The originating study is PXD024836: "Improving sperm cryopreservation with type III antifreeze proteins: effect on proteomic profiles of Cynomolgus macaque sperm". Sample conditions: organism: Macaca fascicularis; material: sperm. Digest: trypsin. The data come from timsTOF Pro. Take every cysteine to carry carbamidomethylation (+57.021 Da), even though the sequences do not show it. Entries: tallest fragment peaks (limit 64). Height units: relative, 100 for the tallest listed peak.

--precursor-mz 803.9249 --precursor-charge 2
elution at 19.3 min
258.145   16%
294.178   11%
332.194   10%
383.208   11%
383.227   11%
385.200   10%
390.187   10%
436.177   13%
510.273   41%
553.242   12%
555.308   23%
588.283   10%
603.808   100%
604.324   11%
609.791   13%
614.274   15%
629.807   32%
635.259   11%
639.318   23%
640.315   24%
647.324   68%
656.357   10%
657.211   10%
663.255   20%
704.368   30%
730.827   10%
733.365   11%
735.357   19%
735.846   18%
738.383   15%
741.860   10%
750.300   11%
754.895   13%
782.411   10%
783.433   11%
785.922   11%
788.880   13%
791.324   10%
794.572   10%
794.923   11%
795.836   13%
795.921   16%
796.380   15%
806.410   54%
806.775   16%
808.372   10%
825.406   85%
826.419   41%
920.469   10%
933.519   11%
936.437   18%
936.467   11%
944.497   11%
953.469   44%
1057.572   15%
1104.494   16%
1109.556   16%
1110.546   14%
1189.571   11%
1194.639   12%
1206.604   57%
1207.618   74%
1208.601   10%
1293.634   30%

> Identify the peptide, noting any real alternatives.
VTISPGVQSVEPTHR (confident)

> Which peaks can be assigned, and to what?
y11 2+ (603.808), y7 (825.406), y11 iso1 (1207.618), y12 2+ (647.324), y11 (1206.604), y8 (953.469), y4 (510.273), y12 (1293.634), b6 (555.308), y5 (639.318), y8-NH3 (936.437), y10 (1109.556), y6 (738.383), b4-H2O (383.227), p-H2O 2+ (794.923), y11-NH3 (1189.571)